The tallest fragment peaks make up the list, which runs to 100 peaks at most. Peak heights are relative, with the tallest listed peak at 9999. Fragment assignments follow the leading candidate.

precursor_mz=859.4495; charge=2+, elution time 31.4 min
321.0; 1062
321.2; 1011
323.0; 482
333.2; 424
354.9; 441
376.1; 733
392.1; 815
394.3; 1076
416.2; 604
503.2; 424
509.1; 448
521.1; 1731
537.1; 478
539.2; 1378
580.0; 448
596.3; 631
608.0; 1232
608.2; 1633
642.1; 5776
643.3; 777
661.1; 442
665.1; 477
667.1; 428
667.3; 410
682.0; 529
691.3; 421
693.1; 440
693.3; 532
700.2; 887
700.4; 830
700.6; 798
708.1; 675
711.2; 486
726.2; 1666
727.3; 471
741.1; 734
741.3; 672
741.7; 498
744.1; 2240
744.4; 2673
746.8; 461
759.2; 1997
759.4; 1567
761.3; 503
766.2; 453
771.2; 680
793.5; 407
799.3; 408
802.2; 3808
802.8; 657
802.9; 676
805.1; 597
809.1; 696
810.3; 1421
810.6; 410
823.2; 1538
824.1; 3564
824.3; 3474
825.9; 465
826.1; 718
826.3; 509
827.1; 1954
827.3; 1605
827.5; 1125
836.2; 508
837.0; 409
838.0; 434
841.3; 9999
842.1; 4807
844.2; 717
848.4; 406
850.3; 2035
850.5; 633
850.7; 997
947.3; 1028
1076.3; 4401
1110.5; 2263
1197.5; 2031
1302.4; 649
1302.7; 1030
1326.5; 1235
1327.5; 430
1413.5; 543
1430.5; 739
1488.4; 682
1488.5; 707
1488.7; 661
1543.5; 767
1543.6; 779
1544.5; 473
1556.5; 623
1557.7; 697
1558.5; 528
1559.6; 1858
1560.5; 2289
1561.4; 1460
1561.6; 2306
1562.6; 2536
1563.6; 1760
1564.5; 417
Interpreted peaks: 392.1: b(1)+ | 416.2: y(3)+ | 503.2: b(2)-H2O+ | 521.1: b(2)+ | 608.2: b(3)+ | 642.1: y(5)+ | 643.3: y(5)+ M+1 | 771.2: y(6)+ | 850.3: parent-H2O++ | 947.3: b(5)+ | 1076.3: b(6)+ | 1110.5: y(8)+ | 1197.5: y(9)+ | 1302.4: b(8)+ | 1326.5: y(10)+ | 1327.5: y(10)+ M+1 | 1413.5: b(9)-NH3+ | 1430.5: b(9)+ | 1543.6: b(10)+ | 1544.5: b(10)+ M+1
Rank 1: (+304.21)-SESPK(+114.03)EPEQLR
P(correct): 0.90
Alternative assignments: none close
Share of listed intensity explained: 24%; Backbone bonds with an ion: 8 of 10; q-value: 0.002; Residues whose order the peaks leave open: P4-K5, P7-E8

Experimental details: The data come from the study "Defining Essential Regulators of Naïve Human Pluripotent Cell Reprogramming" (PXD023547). Source species: Homo sapiens. The proteins were cleaved with trypsin. Instrument: Orbitrap Fusion Lumos (fragmentation by CID). The fragment scans are low resolution (about ±0.5 m/z).